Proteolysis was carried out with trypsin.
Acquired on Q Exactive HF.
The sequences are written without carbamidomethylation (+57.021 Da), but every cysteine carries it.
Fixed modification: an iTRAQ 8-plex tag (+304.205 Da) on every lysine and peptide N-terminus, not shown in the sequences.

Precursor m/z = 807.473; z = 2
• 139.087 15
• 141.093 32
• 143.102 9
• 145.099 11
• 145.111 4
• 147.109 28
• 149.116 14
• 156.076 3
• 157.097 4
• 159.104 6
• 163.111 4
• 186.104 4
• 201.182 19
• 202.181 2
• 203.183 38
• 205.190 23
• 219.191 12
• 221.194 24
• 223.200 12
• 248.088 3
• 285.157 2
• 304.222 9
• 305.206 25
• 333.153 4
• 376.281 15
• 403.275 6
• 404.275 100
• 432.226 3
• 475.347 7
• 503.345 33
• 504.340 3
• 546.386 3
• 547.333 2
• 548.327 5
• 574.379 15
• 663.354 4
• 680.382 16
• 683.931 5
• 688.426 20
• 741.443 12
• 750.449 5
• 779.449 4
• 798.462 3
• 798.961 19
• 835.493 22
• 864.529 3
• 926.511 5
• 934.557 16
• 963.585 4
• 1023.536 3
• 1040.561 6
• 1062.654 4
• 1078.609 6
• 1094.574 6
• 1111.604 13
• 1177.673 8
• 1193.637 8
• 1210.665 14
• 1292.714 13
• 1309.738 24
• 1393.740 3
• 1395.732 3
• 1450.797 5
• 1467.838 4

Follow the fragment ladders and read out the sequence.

A neutral mass of 1612.931 Da follows from the precursor at m/z 807.473 with charge 2+.

y ions, from the C-terminus, starting at water plus a proton (19.018):
y2 248.088: +229.070 = a gap (could be D + N, in either order)
y3 680.382: +432.294 = K(+304.21)
y4 779.449: +99.067 = V
y5 926.511: +147.062 = F
y6 1040.561: +114.050 = N
y7 1111.604: +71.043 = A
y8 1210.665: +99.061 = V
Beyond the last y ion, up to the whole peptide (MH+): 403.27 = V with the terminal +304.21

Reading the b ions from the N-terminus, with a proton (1.007) as the start:
b1 404.275: +403.268 = V with the terminal +304.21
b2 503.345: +99.070 = V
b3 574.379: +71.034 = A
b4 688.426: +114.047 = N
b5 835.493: +147.067 = F
b6 934.557: +99.064 = V
Remaining mass between the last b ion and MH+ - H2O: 661.37 = unidentified residues

Sequence with mass gaps: VVANFVK[229.070 Da].

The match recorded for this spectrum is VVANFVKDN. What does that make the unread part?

DN weighs 229.070, for the gap of 229.070.
The whole peptide comes to 1612.940 Da, against 1612.931 measured.

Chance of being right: 0.99
Fragment matches: 248.088 = y2 | 680.382 = y3 | 779.449 = y4 | 926.511 = y5 | 1040.561 = y6 | 1111.604 = y7 | 1210.665 = y8 | 404.275 = b1 | 503.345 = b2 | 574.379 = b3 | 688.426 = b4 | 835.493 = b5 | 934.557 = b6 | 683.931 = b7²⁺ | 741.443 = b8²⁺ | 663.354 = y3-NH3 | 1023.536 = y6-NH3 | 1094.574 = y7-NH3 | 1193.637 = y8-NH3 | 376.281 = a1 | 475.347 = a2 | 546.386 = a3 | 798.462 = prec-H2O²⁺ | 798.961 = prec-NH3²⁺ | 333.153 = int. ANF | 548.327 = int. KD